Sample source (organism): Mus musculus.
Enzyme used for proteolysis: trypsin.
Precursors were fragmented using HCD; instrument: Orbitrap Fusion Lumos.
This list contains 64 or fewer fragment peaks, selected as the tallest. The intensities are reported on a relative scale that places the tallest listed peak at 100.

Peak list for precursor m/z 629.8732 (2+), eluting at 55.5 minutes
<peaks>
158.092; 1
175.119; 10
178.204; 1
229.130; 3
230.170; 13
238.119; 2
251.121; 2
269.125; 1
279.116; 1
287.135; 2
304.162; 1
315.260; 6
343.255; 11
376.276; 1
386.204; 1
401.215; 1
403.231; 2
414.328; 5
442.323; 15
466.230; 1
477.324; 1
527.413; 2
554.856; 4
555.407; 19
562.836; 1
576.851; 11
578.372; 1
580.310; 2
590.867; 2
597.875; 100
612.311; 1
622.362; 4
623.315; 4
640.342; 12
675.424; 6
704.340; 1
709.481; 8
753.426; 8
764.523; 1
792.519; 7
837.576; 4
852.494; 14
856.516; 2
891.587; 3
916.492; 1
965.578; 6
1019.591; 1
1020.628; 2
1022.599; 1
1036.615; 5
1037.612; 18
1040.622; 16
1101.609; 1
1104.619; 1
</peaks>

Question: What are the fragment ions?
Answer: 175.119 [y1 +R], 304.162 [y2 +E], 403.231 [y3 +V], 704.340 [y6 +PGM[+15.9949]], 916.492 [y8 +VL], 343.255 [b1 +[+229.1629]-L], 442.323 [b2 +V], 555.407 [b3 +L], 709.481 [b5 +PG], 856.516 [b6 +M[+15.9949]], 158.092 [y1-NH3], 287.135 [y2-NH3], 386.204 [y3-NH3], 640.342 [y6-CH4SO], 753.426 [y7-CH4SO], 852.494 [y8-CH4SO], 792.519 [b6-CH4SO], 891.587 [b7-CH4SO], 1020.628 [b8-CH4SO], 315.260 [a1], 414.328 [a2], 527.413 [a3], 597.875 [prec-CH4SO²⁺], 230.170 [intact tag]

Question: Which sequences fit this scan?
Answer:
- [+229.1629]-LVLPGM[+15.9949]VER: fairly high, 95%

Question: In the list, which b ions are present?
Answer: b1, b2, b3, b5 and b6.